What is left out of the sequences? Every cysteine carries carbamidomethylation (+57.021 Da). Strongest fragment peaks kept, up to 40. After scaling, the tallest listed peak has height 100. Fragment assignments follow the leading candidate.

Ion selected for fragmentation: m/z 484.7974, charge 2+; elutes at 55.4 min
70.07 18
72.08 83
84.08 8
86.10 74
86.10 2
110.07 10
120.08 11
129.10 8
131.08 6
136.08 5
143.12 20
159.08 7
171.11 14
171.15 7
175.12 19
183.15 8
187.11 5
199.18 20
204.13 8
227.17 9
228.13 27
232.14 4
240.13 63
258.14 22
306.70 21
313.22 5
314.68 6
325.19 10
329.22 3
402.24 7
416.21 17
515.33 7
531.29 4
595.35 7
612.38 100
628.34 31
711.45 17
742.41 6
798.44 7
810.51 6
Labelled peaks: y1 175.12 | y3 402.24 | y4 515.33 | y5 612.38 | y5++ 306.70 | y6 711.45 | y7 810.51 | b2 159.08 | b3 258.14 | y5-NH3 595.35 | b3-H2O 240.13 | a2 131.08 | internal SV 187.11 | internal IN 228.13 | internal PIN 325.19 | immonium P 70.07 | immonium V 72.08 | immonium L/I 86.10
Best hit: ASVVPINLR
Confidence in the match: 99%
Runners-up: none found
Precursor error: -1.3 ppm | Matched intensity: 70% | Neutral mass: 967.580 Da

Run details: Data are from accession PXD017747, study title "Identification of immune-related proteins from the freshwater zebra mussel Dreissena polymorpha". The sample derives from Dreissena polymorpha. Digestion was done with trypsin. Note that the instrument was Q Exactive HF.